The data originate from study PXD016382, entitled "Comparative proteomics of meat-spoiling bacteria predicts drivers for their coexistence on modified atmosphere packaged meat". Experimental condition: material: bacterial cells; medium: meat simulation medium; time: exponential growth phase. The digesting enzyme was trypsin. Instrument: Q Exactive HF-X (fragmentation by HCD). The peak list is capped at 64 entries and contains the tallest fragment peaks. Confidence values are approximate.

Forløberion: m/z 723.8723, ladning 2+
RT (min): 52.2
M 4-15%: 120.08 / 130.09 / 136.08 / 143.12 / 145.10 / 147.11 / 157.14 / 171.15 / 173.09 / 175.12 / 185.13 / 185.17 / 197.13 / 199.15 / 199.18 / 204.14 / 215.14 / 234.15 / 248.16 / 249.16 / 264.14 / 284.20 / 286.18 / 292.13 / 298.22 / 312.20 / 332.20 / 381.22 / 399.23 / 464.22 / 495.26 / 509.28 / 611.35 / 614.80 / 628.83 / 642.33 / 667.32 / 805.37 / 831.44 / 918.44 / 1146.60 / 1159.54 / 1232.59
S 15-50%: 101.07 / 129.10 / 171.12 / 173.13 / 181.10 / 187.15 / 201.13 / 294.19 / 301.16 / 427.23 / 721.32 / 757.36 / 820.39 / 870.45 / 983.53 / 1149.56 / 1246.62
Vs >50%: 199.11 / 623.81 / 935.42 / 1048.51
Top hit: TAQYIIDFYQGK
Estimated confidence: 90%
Monoisotopic mass: 1445.7191 Da
Precursor error: +7.6 ppm
Bond coverage: 10 of 11
Source protein: Amidohydrolase (CKN69_03310, A0A5F0MHC0)
Position in protein: 31-42
Neutral mass: 1445.730 Da
Order taken from the database: T1-A2
Labelled peaks: 101.07 [imm Q]; 870.45 [y7]; 129.10 [y1-H2O]; 301.16 [b3]; 983.53 [y8]; 757.36 [y6]; 1146.60 [y9]; 173.09 [b2]; 147.11 [y1]; 145.10 [a2]; 136.08 [imm Y]; 642.33 [y5]; 464.22 [b4]; 120.08 [imm F]; 495.26 [y4]; 628.83 [y10-H2O^2+]; 204.14 [y2]; 332.20 [y3]; 130.09 [y1-NH3]